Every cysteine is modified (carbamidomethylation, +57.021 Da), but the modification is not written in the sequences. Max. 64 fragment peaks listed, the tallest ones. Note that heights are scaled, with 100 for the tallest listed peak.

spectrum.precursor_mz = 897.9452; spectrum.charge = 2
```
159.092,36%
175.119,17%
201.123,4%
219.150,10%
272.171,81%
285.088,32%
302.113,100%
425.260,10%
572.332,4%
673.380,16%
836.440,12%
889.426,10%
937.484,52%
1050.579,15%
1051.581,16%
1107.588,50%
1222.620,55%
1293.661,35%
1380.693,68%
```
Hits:
  WDISADGLTYTFHLR (prob. 99%)
Chemical formula: C83H119N21O24; Observed mass: 1793.876 Da; Order not fixed by the main ion series: W1-D2, H13-L14
Annotation: 175.119 y1, 425.260 y3, 572.332 y4, 673.380 y5, 836.440 y6, 937.484 y7, 1050.579 y8, 1107.588 y9, 1222.620 y10, 1293.661 y11, 1380.693 y12, 302.113 b2, 889.426 prec-NH3 2+, 201.123 int. IS, 159.092 imm(W), 1051.581 y8 iso1

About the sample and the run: Sample organism: Pseudomonas putida KT2440. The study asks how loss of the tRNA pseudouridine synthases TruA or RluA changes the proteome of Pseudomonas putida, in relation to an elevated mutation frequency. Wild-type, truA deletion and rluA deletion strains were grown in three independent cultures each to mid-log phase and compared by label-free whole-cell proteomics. Protease for the digest: trypsin. Data were collected on LTQ Orbitrap XL.